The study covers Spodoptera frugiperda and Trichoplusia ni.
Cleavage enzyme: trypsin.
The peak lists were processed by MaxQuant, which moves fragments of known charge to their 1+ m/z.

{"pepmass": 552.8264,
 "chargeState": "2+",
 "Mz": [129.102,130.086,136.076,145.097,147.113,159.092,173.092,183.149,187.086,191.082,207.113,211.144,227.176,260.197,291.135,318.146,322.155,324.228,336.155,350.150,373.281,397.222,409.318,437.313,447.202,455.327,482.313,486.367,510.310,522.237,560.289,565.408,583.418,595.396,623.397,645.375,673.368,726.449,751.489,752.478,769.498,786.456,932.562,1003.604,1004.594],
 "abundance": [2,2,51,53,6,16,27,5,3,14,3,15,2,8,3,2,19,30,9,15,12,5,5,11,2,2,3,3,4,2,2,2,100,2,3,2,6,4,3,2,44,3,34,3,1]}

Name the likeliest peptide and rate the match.
TAYWPLLLK
Confidence in the match: 0.99

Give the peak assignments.
147.113 (y1); 260.197 (y2); 373.281 (y3); 486.367 (y4); 583.418 (y5); 769.498 (y6); 932.562 (y7); 1003.604 (y8); 173.092 (b2); 336.155 (b3); 522.237 (b4); 129.102 (y1-H2O); 130.086 (y1-NH3); 752.478 (y6-NH3); 318.146 (b3-H2O); 145.097 (a2); 183.149 (internal PL-CO); 211.144 (internal PL); 227.176 (internal LL); 322.155 (internal YW-CO); 324.228 (internal PLL); 350.150 (internal YW); 397.222 (internal WPL); 437.313 (internal PLLL); 447.202 (internal YWP); 510.310 (internal WPLL); 560.289 (internal YWPL); 136.076 (immonium Y); 159.092 (immonium W)

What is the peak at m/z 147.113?
The signal at m/z 147.113 corresponds to y1, namely the last residue (K), charge 1+.

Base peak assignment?
Peak m/z 583.418 -> y5: the last 5 residues (PLLLK), charge 1+.

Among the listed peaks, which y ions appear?
y1, y2, y3, y4, y5, y6, y7 and y8.

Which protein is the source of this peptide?
H/ACA ribonucleoprotein complex subunit 4 (LOC118278586, A0A2H1VJ55, Spodoptera frugiperda), residues 48 to 56 (other genes whose proteins hold it: 1).